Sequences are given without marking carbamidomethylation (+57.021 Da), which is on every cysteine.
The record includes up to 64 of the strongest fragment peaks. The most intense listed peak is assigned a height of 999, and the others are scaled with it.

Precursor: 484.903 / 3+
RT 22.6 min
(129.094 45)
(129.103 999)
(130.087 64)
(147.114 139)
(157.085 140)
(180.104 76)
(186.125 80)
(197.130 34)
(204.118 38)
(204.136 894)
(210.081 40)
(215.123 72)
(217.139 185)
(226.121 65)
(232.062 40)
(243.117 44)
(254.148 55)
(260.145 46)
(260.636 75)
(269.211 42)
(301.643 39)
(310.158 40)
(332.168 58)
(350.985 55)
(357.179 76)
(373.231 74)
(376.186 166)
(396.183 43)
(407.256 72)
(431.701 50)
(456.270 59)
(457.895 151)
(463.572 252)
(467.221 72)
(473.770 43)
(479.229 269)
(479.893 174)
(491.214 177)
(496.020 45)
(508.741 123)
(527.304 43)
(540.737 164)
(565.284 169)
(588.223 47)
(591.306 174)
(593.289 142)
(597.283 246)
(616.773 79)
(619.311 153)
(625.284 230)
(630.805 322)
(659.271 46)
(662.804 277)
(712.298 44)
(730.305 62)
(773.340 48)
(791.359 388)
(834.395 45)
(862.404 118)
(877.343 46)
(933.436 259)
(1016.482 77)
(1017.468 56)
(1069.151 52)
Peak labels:
147.114	y1 +K
204.136	y2 +G
376.186	y4 +GD
491.214	y5 +D
619.311	y6 +K
310.158	y6^2
791.359	y8 +GD
396.183	y8^2
862.404	y9 +A
431.701	y9^2
933.436	y10 +A
467.221	y10^2
540.737	y11^2 +M[+15.9949]
597.283	y12^2 +L
662.804	y13^2 +M
260.145	b2 +KM
373.231	b3 +L
260.636	b4^2 +M[+15.9949]
591.306	b5 +A
834.395	b8 +AGD
625.284	b12^2
129.103	y1-18
130.087	y1-17
186.125	y2-18
301.643	y6-17^2
773.340	y8-18
508.741	y11-64^2
565.284	y12-64^2
630.805	y13-64^2
243.117	b2-17
456.270	b4-64
527.304	b5-64
616.773	b12-17^2
463.572	precursor-64^3
479.229	precursor-17^3
332.168	int(LM[+15.9949]A)
Peptide call: KMLM[+15.9949]AAGDKDGDGK, near certain, 99%
Modified residues: oxidation on M4 | Elemental formula: C58H101N17O22S2 | Theoretical neutral mass: 1451.6749 Da | Share of listed intensity explained: 76% | Bonds covered: 11 of 13 | From protein: Parvalbumin alpha (PVALB, P20472) | Residues: 84-97 | Neutral mass: 1451.687 Da | Order taken from the database: G7-D8, G11-D12

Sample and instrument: Organism of origin: Homo sapiens. Fragmentation type: HCD.